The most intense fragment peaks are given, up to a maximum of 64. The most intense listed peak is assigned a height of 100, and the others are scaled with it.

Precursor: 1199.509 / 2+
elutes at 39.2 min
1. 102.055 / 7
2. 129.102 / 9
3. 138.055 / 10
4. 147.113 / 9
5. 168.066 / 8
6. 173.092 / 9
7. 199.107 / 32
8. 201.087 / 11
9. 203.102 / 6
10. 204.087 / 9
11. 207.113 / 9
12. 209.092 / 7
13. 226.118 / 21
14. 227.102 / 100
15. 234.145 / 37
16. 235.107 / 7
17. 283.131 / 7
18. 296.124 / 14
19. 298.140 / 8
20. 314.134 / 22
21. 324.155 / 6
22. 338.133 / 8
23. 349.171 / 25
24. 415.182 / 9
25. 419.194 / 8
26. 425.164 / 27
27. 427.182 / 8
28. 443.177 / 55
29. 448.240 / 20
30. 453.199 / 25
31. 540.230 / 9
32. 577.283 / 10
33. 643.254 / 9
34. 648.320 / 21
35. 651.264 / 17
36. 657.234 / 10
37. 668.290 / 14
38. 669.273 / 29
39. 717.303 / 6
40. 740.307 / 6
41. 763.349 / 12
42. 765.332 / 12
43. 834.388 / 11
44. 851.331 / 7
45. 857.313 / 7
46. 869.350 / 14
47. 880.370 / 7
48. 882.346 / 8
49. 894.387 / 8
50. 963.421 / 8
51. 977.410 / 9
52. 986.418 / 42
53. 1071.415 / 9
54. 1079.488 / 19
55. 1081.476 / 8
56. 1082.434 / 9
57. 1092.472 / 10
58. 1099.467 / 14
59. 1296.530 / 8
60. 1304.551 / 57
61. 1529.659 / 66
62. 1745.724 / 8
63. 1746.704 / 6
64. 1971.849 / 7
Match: AEPEPESEPQPDEEADAEVDSK, secure
Mods: none | Chemical formula: C98H148N24O46 | Monoisotopic mass: 2396.9980 Da | Explained intensity: 77% | Bond coverage: 17 of 21 | Neutral mass: 2397.003 Da | Order not fixed by the main ion series: A1-E2, P5-E6, P9-Q10, P11-D12
Fragment assignments: 147.113: y1; 234.145: y2; 349.171: y3; 448.240: y4; 577.283: y5; 648.320: y6; 763.349: y7; 834.388: y8; 963.421: y9; 1092.472: y10; 1304.551: y12; 1529.659: y14; 765.332: y14++; 1745.724: y16; 986.418: y18++; 1099.467: y20++; 201.087: b2; 298.140: b3; 427.182: b4; 740.307: b7; 869.350: b8; 129.102: y1-H2O; 977.410: y18-H2O++; 173.092: a2; 199.107: EP-CO internal; 209.092: EP-H2O internal; 226.118: PQ internal; 227.102: EP internal; 296.124: PES-H2O internal; 314.134: PES internal; 324.155: PEP internal; 415.182: DAEV internal; 443.177: EPES internal; 453.199: EPEP internal; 540.230: PEPES internal; 657.234: PDEEAD internal; 668.290: PESEPQ internal; 669.273: PEPESE internal; 102.055: imm E

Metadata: The sample was obtained from Drosophila melanogaster. The proteins were cleaved with trypsin. How were the spectra acquired? On Q Exactive, using HCD.